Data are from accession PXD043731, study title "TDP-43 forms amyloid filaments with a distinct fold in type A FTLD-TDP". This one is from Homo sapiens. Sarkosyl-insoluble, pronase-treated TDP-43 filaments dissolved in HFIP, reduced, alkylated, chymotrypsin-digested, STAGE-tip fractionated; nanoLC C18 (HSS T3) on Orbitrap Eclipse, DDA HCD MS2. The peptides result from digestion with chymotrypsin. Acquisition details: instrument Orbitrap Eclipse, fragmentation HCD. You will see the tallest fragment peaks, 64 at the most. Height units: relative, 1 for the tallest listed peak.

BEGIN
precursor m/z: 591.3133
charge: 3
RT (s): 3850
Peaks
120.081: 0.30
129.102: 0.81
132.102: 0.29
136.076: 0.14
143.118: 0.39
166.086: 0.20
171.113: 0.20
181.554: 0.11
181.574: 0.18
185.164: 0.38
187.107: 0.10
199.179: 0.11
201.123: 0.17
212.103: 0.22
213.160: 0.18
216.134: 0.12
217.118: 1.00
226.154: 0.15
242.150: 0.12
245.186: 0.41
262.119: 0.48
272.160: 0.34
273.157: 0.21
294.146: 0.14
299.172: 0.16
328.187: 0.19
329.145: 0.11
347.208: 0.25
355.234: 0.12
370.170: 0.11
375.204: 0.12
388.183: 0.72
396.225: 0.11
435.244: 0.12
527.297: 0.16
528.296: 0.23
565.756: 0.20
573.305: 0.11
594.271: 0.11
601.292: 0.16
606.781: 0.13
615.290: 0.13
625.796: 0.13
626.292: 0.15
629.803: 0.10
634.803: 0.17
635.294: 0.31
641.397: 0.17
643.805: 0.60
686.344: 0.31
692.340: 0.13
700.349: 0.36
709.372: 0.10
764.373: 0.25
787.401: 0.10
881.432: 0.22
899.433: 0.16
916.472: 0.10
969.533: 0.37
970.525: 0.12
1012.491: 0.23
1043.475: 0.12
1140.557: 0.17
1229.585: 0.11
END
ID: SGKDPNSKDNSVGIQLL - 99%
Mods: none
Chemical formula: C74H126N22O28
Monoisotopic mass: 1770.9112 Da
Mass error: +3.9 ppm
Intensity explained: 30%
Backbone bonds with an ion: 9 of 16
Protein's organism: Homo sapiens
Order not shown by the fragments: S1-K3, P5-N10
Peaks accounted for: y_1 = 132.102; y_2 = 245.186; b_3 = 273.157; int. GIQ = 299.172; y_3-H2O = 355.234; b_4-H2O = 370.170; b_4 = 388.183; b_11++ = 565.756; b_12-NH3++ = 606.781; b_12++ = 615.290; b_13-H2O++ = 634.803; b_13-NH3++ = 635.294; b_13++ = 643.805; b_14++ = 700.349; b_15++ = 764.373; b_10 = 1043.475; b_12 = 1229.585